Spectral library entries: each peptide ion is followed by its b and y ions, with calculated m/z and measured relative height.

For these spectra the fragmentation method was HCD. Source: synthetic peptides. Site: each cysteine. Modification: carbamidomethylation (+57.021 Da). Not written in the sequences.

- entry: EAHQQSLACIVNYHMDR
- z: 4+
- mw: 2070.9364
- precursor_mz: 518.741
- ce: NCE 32
175.119[463] y1+; 201.087[20] b2+; 279.626[115] y4++; 290.146[137] y2+; 297.635[39] b5++;
338.146[135] b3+; 341.151[135] b6++; 361.158[154] y5++; 397.693[37] b7++; 403.183[155] y9+++;
418.179[300] y6++; 421.186[359] y3+; 426.862[21] y10+++; 466.204[168] b4+; 467.714[783] y7++;
524.256[506] y8++; 558.245[573] y4+; 594.263[180] b5+; 604.271[671] y9++; 639.790[548] y10++;
676.325[31] b12++; 681.295[620] b6+; 696.332[58] y11++; 721.309[434] y5+; 794.379[163] b7+;
835.352[955] y6+; 865.416[111] b8+; 934.420[999] y7+; 936.436[97] y15++; 1047.504[294] y8+;
1207.535[27] y9+; 1278.572[24] y10+

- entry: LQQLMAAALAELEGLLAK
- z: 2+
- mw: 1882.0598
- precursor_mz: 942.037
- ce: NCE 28
147.113[67] y1+; 242.150[646] b2+; 331.234[104] y3+; 370.208[820] b3+; 483.293[443] b4+;
501.340[250] y5+; 614.333[114] b5+; 630.382[122] y6+; 685.370[339] b6+; 756.407[126] b7+;
827.444[343] b8+; 872.509[476] y8+; 940.528[116] b9+; 943.546[959] y9+; 1056.630[665] y10+;
1127.667[882] y11+; 1198.704[847] y12+; 1269.741[999] y13+; 1400.782[790] y14+; 1513.866[162] y15+;
1641.924[116] y16+

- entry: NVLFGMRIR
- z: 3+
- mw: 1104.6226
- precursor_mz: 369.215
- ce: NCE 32
175.119[308] y1+; 214.119[60] b2+; 222.656[21] y3++; 288.176[47] y4++; 288.203[75] y2+;
316.687[422] y5++; 390.221[999] y6++; 446.763[808] y7++; 496.297[76] y8++; 632.366[103] y5+;
779.435[56] y6+

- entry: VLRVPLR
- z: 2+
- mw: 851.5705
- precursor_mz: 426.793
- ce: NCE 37
175.119[999] y1+; 213.160[164] b2+; 234.668[67] b4++; 283.195[117] b5++; 288.203[33] y2+;
320.716[94] y5++; 339.737[3] b6++; 369.261[466] b3+; 377.258[97] y6++; 385.256[492] y3+;
468.329[406] b4+; 484.324[490] y4+; 565.382[58] b5+; 640.425[19] y5+; 678.466[212] b6+;
753.509[4] y6+

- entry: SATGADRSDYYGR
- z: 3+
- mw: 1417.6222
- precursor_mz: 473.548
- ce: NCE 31
159.076[200] b2+; 175.119[59] y1+; 232.140[14] y2+; 395.204[54] y3+; 458.717[74] y7++;
516.231[64] y8++; 551.749[160] y9++; 558.267[89] y4+; 580.260[685] y10++; 630.784[999] y11++;
666.302[80] y12++; 673.294[21] y5+

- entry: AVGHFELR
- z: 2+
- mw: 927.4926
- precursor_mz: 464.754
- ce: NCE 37
171.113[140] b2+; 175.119[343] y1+; 228.134[18] b3+; 288.203[629] y2+; 351.190[433] y5++;
365.193[35] b4+; 379.701[242] y6++; 417.246[223] y3+; 429.235[44] y7++; 512.262[15] b5+;
564.314[999] y4+; 641.304[12] b6+; 701.373[127] y5+; 758.394[638] y6+; 857.463[31] y7+

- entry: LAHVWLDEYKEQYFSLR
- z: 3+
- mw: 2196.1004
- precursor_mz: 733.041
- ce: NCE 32
175.119[157] y1+; 185.128[44] b2+; 288.203[38] y2+; 304.171[87] b5++; 322.187[999] b3+;
375.235[165] y3+; 418.227[9] b7++; 421.256[311] b4+; 522.303[244] y4+; 535.785[158] y8++;
607.335[122] b5+; 617.317[185] y9++; 681.838[95] y10++; 685.367[379] y5+; 692.848[37] b11++;
720.419[72] b6+; 739.352[171] y11++; 795.894[245] y12++; 813.425[430] y6+; 835.446[89] b7+;
838.409[15] b13++; 888.933[779] y13++; 938.467[393] y14++; 942.468[723] y7+; 964.489[162] b8+;
1006.997[67] y15++; 1042.515[16] y16++; 1070.563[195] y8+; 1127.552[94] b9+; 1233.626[83] y9+;
1362.669[34] y10+; 1477.696[68] y11+; 1590.780[15] y12+

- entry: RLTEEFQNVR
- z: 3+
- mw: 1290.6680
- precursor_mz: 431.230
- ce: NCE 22
175.119[88] y1+; 186.124[5] b3++; 194.619[5] y3++; 250.645[12] b4++; 258.648[54] y4++;
270.192[70] b2+; 274.187[91] y2+; 315.166[40] b5++; 332.182[165] y5++; 371.240[118] b3+;
388.230[559] y3+; 388.701[32] b6++; 452.730[10] b7++; 500.283[406] b4+; 509.751[6] b8++;
516.289[702] y4+; 629.325[999] b5+; 663.357[232] y5+; 776.394[169] b6+; 792.400[27] y6+;
904.452[22] b7+; 1018.495[7] b8+

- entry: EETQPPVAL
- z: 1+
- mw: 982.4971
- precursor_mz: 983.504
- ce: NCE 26
203.139[1] y2+; 259.092[7] b2+; 302.207[1] y3+; 360.140[4] b3+; 399.260[14] y4+;
488.199[18] b4+; 496.313[999] y5+; 585.251[21] b5+; 624.372[12] y6+; 682.304[4] b6+;
725.419[6] y7+; 781.373[56] b7+; 852.410[62] b8+; 854.462[2] y8+

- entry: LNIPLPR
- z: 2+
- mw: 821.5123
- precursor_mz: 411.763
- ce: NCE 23
175.119[13] y1+; 228.134[723] b2+; 241.658[42] y4++; 272.172[29] y2+; 298.200[56] y5++;
341.218[152] b3+; 385.256[53] y3+; 482.309[999] y4+; 595.393[178] y5+; 709.436[53] y6+